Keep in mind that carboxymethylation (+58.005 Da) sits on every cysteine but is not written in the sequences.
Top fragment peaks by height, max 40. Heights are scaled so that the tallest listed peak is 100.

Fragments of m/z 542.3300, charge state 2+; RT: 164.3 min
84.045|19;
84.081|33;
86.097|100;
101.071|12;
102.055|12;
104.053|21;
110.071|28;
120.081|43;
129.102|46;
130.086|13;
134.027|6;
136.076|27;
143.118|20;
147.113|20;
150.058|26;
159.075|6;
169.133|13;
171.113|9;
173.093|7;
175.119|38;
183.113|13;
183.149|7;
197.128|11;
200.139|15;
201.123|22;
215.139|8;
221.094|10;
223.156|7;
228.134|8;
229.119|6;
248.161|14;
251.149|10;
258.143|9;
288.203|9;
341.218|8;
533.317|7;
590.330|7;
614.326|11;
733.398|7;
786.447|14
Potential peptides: no reliable match
Observed mass: 1082.645 Da

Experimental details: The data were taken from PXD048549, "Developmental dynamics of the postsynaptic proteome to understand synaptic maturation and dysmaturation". The study covers Callithrix jacchus and Mus musculus. Experimental condition: health: normal; time: adult; extract: postsynaptic density fraction. The digestion used trypsin. Acquired on Q Exactive HF-X with HCD.